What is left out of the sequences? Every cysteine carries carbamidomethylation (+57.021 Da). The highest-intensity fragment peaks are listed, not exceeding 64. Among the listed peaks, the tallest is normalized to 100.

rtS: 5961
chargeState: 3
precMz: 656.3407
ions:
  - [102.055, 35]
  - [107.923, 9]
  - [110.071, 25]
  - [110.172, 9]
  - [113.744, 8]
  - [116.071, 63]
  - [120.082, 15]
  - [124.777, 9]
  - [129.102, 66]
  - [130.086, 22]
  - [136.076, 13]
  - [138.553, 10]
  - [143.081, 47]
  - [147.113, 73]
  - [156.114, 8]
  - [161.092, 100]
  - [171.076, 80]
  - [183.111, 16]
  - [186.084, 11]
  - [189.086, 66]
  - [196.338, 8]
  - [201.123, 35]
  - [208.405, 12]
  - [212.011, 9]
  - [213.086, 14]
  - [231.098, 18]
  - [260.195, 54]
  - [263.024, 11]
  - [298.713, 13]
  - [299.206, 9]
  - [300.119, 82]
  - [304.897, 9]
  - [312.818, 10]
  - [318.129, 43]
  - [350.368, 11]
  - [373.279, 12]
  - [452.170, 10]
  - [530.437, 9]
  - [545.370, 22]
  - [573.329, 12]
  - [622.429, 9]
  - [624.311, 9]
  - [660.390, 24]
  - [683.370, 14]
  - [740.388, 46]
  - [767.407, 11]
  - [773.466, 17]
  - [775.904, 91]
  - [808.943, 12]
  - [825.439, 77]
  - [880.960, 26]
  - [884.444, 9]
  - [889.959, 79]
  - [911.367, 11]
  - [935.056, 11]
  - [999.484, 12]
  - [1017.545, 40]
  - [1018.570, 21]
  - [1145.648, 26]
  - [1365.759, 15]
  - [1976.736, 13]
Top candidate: STEVANGYKEDIDTALLK
Est. probability: 0.90
Modifications: none | Formula: C85H139N21O32 | Protein match: Transforming growth factor-beta receptor-associated protein 1 (TGFBRAP1, Q8WUH2) | Protein's organism: Homo sapiens | Measured neutral mass: 1966.000 Da | Residues the ladder does not order: S1-T2, G7-Y8, E10-D11, T14-A15
Fragment matches: 102.06 -> E immonium, 129.10 -> y1-H2O, 130.09 -> y1-NH3, 136.08 -> Y immonium, 147.11 -> y1, 161.09 -> a2, 171.08 -> b2-H2O, 189.09 -> b2, 213.09 -> internal TE-H2O, 231.10 -> internal TE, 260.20 -> y2, 300.12 -> b3-H2O, 318.13 -> b3, 373.28 -> y3, 545.37 -> y5, 573.33 -> y10++, 660.39 -> y6, 683.37 -> y12++, 740.39 -> y13++, 773.47 -> y7, 775.90 -> y14++, 825.44 -> y15++, 880.96 -> y16-H2O++, 889.96 -> y16++, 1017.55 -> y9, 1145.65 -> y10

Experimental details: The sample was taken from Homo sapiens. The enzyme used for digestion was trypsin. Fragmentation used: HCD.